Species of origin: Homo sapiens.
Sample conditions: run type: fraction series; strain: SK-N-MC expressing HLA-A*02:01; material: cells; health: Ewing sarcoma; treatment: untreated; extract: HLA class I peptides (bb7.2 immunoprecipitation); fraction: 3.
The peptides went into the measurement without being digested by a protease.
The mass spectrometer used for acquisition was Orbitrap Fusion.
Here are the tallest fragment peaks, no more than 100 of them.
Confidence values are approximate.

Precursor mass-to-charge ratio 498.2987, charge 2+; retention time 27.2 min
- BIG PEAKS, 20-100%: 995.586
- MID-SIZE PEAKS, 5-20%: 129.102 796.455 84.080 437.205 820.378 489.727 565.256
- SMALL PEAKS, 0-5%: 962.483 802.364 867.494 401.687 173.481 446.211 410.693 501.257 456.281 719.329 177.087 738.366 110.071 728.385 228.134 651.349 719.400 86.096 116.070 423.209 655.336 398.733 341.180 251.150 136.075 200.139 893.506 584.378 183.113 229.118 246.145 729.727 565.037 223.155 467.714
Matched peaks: 246.145 y2 +QV | 456.281 y4 +PI | 584.378 y5 +K | 796.455 y7 +PD | 398.733 y7++ | 867.494 y8 +A | 200.139 b2 +KA | 228.134 y2-H2O | 229.118 y2-NH3 | 183.113 b2-NH3 | 995.586 parent | 84.080 Imm-K-NH3 | 86.096 Imm-L/I
Top candidate: KAPDKPIQV
Match confidence: highly likely
Could also be: none close
Elemental formula: C45H78N12O13; Calculated mass: 994.5811 Da; Explained intensity: 59%; Taxon: Homo sapiens; Measured neutral mass: 994.583 Da